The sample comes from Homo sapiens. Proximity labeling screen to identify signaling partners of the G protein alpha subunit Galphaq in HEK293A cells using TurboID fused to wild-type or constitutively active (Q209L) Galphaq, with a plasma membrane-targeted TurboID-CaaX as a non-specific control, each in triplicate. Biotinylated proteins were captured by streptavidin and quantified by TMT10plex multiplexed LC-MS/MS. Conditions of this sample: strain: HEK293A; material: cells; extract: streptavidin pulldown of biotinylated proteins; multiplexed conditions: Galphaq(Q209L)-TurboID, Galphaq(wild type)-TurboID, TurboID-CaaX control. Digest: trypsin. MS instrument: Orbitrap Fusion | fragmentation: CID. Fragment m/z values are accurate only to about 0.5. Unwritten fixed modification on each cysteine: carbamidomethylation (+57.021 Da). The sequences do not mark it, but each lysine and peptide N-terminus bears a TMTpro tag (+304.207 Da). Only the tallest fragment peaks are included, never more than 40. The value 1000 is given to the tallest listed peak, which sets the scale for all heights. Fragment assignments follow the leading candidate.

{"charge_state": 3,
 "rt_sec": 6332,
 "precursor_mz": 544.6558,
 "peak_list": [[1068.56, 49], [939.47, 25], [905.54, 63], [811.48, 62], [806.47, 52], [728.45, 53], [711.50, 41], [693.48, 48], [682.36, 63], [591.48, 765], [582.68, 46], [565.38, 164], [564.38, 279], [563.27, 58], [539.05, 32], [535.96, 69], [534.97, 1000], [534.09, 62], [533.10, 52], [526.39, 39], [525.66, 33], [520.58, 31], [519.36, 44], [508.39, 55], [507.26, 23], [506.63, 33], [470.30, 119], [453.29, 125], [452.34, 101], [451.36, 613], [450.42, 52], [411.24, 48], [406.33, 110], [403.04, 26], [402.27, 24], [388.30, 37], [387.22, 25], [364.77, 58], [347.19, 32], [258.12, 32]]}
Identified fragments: b1 = 406.33; y4^2 = 411.24; y1 = 451.36; y1 isotope = 452.34; b5^2 = 470.30; b2 = 519.36; b6^2 = 534.97; y2 = 564.38; b7^2 = 591.48; b3 = 682.36; y3 = 693.48; b4 = 811.48; b5 = 939.47; b6 = 1068.56
Possible sequences:
1) TIYEQELK (confidence 99%)
Error: +1.7 ppm
Explained intensity: 72%
Bonds covered: 7 of 7
Observed mass: 1630.946 Da
Stretches of unproven order: none